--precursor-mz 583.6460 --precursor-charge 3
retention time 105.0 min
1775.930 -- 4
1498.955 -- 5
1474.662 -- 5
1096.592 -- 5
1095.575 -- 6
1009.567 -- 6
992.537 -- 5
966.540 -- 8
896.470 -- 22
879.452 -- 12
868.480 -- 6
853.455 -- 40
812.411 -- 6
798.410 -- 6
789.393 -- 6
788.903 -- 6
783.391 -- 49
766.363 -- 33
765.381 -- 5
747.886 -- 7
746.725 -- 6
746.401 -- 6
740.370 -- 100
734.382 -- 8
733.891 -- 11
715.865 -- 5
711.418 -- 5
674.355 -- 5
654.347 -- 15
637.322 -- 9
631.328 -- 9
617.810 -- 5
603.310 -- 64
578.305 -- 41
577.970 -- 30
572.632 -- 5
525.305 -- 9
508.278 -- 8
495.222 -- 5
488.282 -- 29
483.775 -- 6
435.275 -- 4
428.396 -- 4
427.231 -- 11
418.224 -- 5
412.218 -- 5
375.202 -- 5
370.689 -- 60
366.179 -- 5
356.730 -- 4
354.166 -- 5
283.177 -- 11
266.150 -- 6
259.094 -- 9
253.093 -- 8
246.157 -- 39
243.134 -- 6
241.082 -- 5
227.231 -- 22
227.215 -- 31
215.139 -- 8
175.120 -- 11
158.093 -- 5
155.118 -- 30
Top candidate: [Delta:H(2)C(2)]-KQELEEILHDLEAR (90%)
Theoretical neutral mass: 1747.9105 Da; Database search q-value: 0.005; Protein match: Myosin-9 isoform X1 (myh9b, A0AC58J082); Taxon: Danio rerio; Precursor neutral mass: 1747.916 Da; Residues the ladder does not order: none
Explained peaks:
mz,ion
155.118,b1
158.093,y1-NH3
175.120,y1
215.139,internal-EL-CO
241.082,internal-EE-H2O
243.134,internal-EL
246.157,y2
253.093,internal-HD
259.094,internal-EE
266.150,b2-NH3
283.177,b2
366.179,internal-LHD
370.689,y6++
375.202,y3
412.218,b3
418.224,y7-H2O++
427.231,y7++
483.775,y8++
488.282,y4
495.222,internal-HDLE
508.278,b4-NH3
525.305,b4
577.970,prec-NH3+++
578.305,prec-NH3+++ iso1
603.310,y5
631.328,b10++
637.322,b5-NH3
654.347,b5
740.370,y6
765.381,b6-H2O
766.363,b6-NH3
783.391,b6
788.903,y13-H2O++
789.393,y13-NH3++
853.455,y7
868.480,a7
879.452,b7-NH3
896.470,b7
966.540,y8
992.537,b8-NH3
1009.567,b8
1095.575,y9

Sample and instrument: The sample comes from Danio rerio. The digest was prepared with trypsin. Ions fragmented via HCD.